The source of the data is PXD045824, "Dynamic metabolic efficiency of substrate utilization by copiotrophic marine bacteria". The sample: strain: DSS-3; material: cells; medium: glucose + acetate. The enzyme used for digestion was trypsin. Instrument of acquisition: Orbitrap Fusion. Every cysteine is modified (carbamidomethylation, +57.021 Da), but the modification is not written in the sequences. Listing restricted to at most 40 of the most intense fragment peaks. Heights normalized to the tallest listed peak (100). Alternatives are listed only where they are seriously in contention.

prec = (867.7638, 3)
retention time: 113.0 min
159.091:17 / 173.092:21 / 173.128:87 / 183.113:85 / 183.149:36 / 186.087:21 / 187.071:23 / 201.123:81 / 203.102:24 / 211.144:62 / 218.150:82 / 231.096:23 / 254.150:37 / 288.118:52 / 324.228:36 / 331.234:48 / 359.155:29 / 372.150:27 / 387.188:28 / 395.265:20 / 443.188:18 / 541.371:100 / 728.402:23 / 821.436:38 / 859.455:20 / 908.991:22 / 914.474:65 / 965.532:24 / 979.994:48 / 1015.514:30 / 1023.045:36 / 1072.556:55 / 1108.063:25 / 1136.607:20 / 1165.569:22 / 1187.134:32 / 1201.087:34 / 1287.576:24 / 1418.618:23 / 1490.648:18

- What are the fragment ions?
  218.150 y2 +AK | 331.234 y3 +I | 541.371 y5 +PL | 728.402 y13 2+ | 821.436 y15 2+ +AD | 914.474 y16 2+ +W | 979.994 y17 2+ +M | 1015.514 y18 2+ +A | 1108.063 y20 2+ +AN | 1165.569 y21 2+ +D | 1201.087 y22 2+ +A | 201.123 b2 +VT | 387.188 b4 +AD | 183.113 b2-H2O | 254.150 b3-H2O | 173.128 a2 | 173.092 internal-TA | 183.149 internal-LP-CO | 186.087 internal-AN | 187.071 internal-AD | 211.144 internal-LP | 288.118 internal-TAD | 324.228 internal-LPL | 359.155 internal-TADA | 372.150 internal-ADAN | 395.265 internal-PLIA | 159.091 imm(W)

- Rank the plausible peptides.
  1. VTADANAMWADEANRAEMLPLIAK (99%)

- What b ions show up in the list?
  b2 and b4.

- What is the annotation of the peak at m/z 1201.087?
  Peak at m/z 1201.087, assigned y22 2+: the last 22 residues (ADANAMWADEANRAEMLPLIAK), charge 2+.